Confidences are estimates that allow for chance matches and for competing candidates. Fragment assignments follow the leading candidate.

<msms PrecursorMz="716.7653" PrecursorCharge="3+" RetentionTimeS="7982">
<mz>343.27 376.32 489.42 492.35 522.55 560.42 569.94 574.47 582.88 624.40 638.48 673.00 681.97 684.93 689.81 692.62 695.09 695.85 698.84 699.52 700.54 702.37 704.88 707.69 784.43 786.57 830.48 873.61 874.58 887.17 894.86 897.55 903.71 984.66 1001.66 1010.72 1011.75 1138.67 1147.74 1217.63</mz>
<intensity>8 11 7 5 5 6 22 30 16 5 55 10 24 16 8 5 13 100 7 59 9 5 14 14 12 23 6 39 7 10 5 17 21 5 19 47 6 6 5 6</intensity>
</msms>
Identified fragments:
mz,ion
376.32,y1
489.42,y2
699.52,y4
786.57,y5
873.61,y6
1001.66,y7
1138.67,y8
569.94,y8^2+
903.71,y14^2+
343.27,b1
784.43,b5
897.55,b6
1010.72,b7
1147.74,b8
574.47,b8^2+
638.48,b9^2+
681.97,b10^2+
830.48,b13^2+
887.17,b14^2+
984.66,y7-NH3
492.35,y7-H2O^2+
673.00,b10-H2O^2+
700.54,y4 iso1
874.58,y6 iso1
1011.75,b7 iso1
First choice: [TMT6plex]-IPNTELIHQSSPLLK[TMT6plex]
Estimated probability: 0.99
Lower-ranked matches: none close
Formula: C92[13C]8H168N22[15N]2O27 | Calculated monoisotopic mass: 2147.2720 Da | Intensity explained: 67% | Cleavages seen: 10 of 14 | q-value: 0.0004 | Measured neutral mass: 2147.274 Da | Order not fixed by the main ion series: P2-E5, P12-L13

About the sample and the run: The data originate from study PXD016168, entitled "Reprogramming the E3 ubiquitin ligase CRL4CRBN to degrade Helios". organism=Homo sapiens. Enzyme: trypsin. Instrument: Orbitrap Fusion Lumos (fragmentation by CID). Fragments were measured at unit resolution, so match them within 0.5 m/z.